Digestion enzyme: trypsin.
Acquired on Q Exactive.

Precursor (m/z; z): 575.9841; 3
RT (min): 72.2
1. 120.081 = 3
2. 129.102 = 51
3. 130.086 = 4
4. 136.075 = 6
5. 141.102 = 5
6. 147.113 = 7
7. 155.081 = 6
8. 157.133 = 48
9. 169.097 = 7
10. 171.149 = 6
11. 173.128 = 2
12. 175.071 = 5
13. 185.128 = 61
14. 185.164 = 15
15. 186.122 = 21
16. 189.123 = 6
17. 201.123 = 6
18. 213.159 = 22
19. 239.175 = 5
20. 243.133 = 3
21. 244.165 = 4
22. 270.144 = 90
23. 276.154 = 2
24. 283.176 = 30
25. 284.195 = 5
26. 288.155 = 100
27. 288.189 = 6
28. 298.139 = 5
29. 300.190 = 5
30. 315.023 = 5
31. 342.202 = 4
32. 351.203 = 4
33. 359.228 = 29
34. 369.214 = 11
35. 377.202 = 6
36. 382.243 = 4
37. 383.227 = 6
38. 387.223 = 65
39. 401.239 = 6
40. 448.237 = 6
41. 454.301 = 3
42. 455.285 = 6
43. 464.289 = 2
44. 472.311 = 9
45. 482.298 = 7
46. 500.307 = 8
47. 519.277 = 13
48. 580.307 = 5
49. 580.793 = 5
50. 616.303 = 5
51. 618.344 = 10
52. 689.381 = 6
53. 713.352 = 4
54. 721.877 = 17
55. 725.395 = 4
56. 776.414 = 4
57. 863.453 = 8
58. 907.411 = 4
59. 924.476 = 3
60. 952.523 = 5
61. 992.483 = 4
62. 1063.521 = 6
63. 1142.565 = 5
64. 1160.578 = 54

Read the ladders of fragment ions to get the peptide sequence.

Precursor (3+) at m/z 575.9841: neutral mass 1724.930 Da.

The y ions, taken from the C-terminus, build up from water plus a proton (19.018):
y1 147.113: +128.095 = K
y2 276.154: +129.041 = E
y3 377.202: +101.048 = T
y4 448.237: +71.035 = A
y5 519.277: +71.040 = A
y6 618.344: +99.067 = V
y7 689.381: +71.037 = A
y8 776.414: +87.033 = S
y9 863.453: +87.039 = S
y10 992.483: +129.030 = E
y11 1063.521: +71.038 = A
y12 1160.578: +97.057 = P
Remainder from the last y ion to MH+: 565.36 = a stretch of undetermined residues

Reading the b ions from the N-terminus, with a proton (1.007) as the start:
b2 185.128: +184.121 = possibly A + L/I
b3 284.195: +99.067 = V

Given the precursor mass, the b ion at 284.195 and the y ion at 1160.578 break bonds that are 282.17 apart: a stretch of undetermined residues

What the steps support is <gap 184.121>V<gap 282.17>PAESSAVAATEK; they leave the rest open.

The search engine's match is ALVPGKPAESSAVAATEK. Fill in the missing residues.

The gap of 184.121 is AL, calculated 184.121.
The gap of 282.17 is PGK, calculated 282.169.
Whole peptide: calculated 1724.931 Da, measured 1724.930.

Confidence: firm
Ions assigned:
- 129.102: y1-H2O
- 130.086: y1-NH3
- 147.113: y1
- 157.133: a2
- 185.128: b2
- 276.154: y2
- 283.176: internal PGK
- 284.195: b3
- 298.139: internal PAE
- 377.202: y3
- 382.243: internal VPGK
- 448.237: y4
- 519.277: y5
- 580.307: internal PGKPAE
- 580.793: y12 2+
- 618.344: y6
- 689.381: y7
- 721.877: y15 2+
- 776.414: y8
- 863.453: y9
- 992.483: y10
- 1063.521: y11
- 1142.565: y12-H2O
- 1160.578: y12